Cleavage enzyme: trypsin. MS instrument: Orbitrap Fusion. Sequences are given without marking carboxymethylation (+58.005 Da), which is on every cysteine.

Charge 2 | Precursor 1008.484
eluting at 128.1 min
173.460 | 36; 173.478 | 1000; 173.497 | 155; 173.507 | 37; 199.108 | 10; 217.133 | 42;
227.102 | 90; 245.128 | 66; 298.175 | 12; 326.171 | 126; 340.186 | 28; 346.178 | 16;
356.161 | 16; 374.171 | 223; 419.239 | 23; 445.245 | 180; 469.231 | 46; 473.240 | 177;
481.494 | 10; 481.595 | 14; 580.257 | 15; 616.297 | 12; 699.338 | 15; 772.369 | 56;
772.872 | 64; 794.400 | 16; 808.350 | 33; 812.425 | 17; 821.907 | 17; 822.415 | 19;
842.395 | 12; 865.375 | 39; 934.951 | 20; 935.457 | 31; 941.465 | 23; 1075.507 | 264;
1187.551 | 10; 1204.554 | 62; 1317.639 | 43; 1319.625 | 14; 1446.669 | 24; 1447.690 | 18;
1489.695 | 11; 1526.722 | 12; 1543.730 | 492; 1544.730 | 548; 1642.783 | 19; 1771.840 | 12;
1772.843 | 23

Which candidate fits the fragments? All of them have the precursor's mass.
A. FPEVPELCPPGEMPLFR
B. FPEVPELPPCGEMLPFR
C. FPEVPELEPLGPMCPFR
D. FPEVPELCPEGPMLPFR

Best fit: C
Per candidate, the matched b and y ions number 14 for A, 15 for B, 20 for C and 15 for D.

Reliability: 99%
Explained peaks: y13 isotope = 1544.73, y13 = 1543.73, y9 = 1075.51, b3 = 374.17, a4 = 445.25, b4 = 473.24, int(PEV) = 326.17, int(PE) = 227.10, b2 = 245.13, y13^2 isotope = 772.87, y10 = 1204.55, y13^2 = 772.37, int(PELE) = 469.23, y11 = 1317.64, a2 = 217.13, y7 = 865.38, y6 = 808.35, y16^2 isotope = 935.46, int(PEL) = 340.19, y12 = 1446.67, y3 = 419.24, b8 = 941.47, y15 isotope = 1772.84, y16^2 = 934.95, y14^2 isotope = 822.42, y14 = 1642.78, y14^2 = 821.91, b7 = 812.43, b7-H2O = 794.40, b3-H2O = 356.16, a3 = 346.18, y4 = 580.26, b6 = 699.34, y15 = 1771.84, y13-NH3 = 1526.72, int(PE-CO) = 199.11